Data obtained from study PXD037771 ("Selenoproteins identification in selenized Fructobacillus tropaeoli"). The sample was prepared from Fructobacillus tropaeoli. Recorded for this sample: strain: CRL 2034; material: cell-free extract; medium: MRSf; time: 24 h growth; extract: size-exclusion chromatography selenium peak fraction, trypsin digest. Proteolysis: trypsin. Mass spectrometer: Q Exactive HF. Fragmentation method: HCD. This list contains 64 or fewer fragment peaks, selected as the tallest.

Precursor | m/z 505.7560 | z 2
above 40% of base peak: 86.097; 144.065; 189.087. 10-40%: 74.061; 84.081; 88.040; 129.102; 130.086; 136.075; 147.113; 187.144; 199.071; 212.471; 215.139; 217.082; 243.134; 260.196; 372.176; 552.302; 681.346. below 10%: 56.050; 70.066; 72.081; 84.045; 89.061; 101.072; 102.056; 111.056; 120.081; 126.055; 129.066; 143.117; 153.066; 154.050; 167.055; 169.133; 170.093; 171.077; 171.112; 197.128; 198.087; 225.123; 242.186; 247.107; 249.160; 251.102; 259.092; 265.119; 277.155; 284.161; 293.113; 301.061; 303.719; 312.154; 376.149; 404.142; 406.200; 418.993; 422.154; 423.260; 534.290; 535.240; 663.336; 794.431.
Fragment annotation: 147.11 y1 +K | 260.20 y2 +I | 423.26 y3 +Y | 552.30 y4 +E | 681.35 y5 +E | 794.43 y6 +L | 217.08 b2 +DT | 129.10 y1-H2O | 130.09 y1-NH3 | 242.19 y2-H2O | 534.29 y4-H2O | 663.34 y5-H2O | 199.07 b2-H2O | 312.15 b3-H2O | 88.04 a1 | 189.09 a2 | 187.14 TL-CO internal | 197.13 TL-H2O internal | 215.14 TL internal | 225.12 LE-H2O internal | 243.13 LE internal | 249.16 YI-CO internal | 259.09 EE internal | 265.12 EY-CO internal | 277.16 YI internal | 293.11 EY internal | 372.18 LEE internal | 404.14 EEY-H2O internal | 406.20 EYI internal | 422.15 EEY internal | 535.24 LEEY internal | 74.06 T immonium | 84.05 E-H2O immonium | 84.08 K-NH3 immonium | 86.10 L/I immonium | 102.06 E immonium | 136.08 Y immonium
Peptide: DTLEEYIK
Estimated probability: 0.99
Other contenders: none
Elemental formula: C45H71N9O17 | Calculated monoisotopic mass: 1009.4968 Da | Share of listed intensity explained: 77% | Bonds covered: 6 of 7 | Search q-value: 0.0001 | From protein: Diadenylate cyclase (dacA, A0A3F3H005) | Residues: 137-144 | Species: Fructobacillus tropaeoli | Neutral mass: 1009.497 Da | Order taken from the database: D1-T2